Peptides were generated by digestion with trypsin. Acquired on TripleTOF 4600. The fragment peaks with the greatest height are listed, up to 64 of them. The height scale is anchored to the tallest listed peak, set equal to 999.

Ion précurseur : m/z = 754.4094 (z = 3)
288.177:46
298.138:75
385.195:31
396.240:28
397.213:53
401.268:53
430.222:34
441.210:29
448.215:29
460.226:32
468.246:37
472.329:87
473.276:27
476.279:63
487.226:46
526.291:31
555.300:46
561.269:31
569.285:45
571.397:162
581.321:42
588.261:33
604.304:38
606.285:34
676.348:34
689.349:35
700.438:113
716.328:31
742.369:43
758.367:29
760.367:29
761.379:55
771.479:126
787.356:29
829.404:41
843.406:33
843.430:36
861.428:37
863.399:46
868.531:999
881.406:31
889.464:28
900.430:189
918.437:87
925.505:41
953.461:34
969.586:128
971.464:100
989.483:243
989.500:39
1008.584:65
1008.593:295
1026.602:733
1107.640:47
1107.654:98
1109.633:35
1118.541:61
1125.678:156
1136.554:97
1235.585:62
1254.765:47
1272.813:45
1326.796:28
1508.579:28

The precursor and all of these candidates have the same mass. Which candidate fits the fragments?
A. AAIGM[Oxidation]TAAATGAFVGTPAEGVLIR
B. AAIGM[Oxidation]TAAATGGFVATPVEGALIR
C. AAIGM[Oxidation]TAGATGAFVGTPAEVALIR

C, i.e. AAIGM[Oxidation]TAGATGAFVGTPAEVALIR. The counts of b and y ions that match are 2 for A, 8 for B and 15 for C.

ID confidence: 0.99
What each peak is:
868.531: y8
1026.602: y10
989.483: b12
900.430: b11-H2O
571.397: y5
1125.678: y11
969.586: y9
771.479: y7
700.438: y6
971.464: b12-H2O
1107.654: y11-H2O
1136.554: b13
918.437: b11
472.329: y4
1008.584: y10-H2O
476.279: y9-H2O(2+)
1118.541: b13-H2O
397.213: int(PAEV)
742.369: b9-H2O
468.246: int(PAEVA)
861.428: b10
843.406: b10-H2O
460.226: b5
561.269: b6
760.367: b9